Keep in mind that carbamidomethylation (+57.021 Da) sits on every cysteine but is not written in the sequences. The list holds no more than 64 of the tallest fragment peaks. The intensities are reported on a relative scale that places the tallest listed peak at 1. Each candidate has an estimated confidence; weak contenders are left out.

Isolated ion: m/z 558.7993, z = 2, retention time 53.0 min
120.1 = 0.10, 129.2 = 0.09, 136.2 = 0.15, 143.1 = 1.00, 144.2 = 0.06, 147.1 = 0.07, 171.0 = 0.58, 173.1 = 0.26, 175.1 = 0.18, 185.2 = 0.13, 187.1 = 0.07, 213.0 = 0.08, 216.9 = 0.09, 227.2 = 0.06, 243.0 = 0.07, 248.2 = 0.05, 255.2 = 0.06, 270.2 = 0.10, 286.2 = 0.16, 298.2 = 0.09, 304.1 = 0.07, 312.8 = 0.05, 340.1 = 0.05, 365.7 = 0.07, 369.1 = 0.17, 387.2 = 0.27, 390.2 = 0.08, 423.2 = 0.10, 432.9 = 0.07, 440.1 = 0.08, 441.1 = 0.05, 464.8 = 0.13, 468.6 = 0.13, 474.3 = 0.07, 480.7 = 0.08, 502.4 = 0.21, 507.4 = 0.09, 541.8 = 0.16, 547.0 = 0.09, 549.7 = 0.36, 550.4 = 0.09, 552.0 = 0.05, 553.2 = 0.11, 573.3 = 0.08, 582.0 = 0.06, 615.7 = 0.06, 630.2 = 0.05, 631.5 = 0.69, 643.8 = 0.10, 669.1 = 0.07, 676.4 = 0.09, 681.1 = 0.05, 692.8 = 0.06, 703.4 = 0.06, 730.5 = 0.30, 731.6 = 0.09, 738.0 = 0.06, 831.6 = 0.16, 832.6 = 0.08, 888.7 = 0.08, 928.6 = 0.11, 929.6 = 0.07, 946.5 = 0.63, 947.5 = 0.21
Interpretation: AVDTVEDLVR
Posterior probability: 99%
Molecular formula: C47H81N13O18
Intensity explained: 56%
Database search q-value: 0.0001
Observed mass: 1115.584 Da
Order taken from the database: A1-V2, D7-V9
Peak assignments:
- 143.1: a2
- 171.0: b2
- 175.1: y1
- 286.2: b3
- 369.1: b4-H2O
- 387.2: b4 or y3
- 502.4: y4
- 549.7: p-H2O 2+
- 631.5: y5
- 730.5: y6
- 731.6: y6 M+1
- 831.6: y7
- 832.6: y7 M+1
- 928.6: y8-H2O
- 946.5: y8
- 947.5: y8 M+1

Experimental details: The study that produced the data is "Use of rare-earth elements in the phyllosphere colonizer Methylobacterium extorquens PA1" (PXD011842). The analysed material came from Methylorubrum extorquens PA1. The sample: strain: PA1; material: bacterial cells; setting: in planta (Arabidopsis thaliana phyllosphere). Peptides were generated by digestion with trypsin. The measurements used Orbitrap Fusion as the mass spectrometer and HCD for fragmentation. Fragment masses are of low resolution, good to about 0.5 m/z.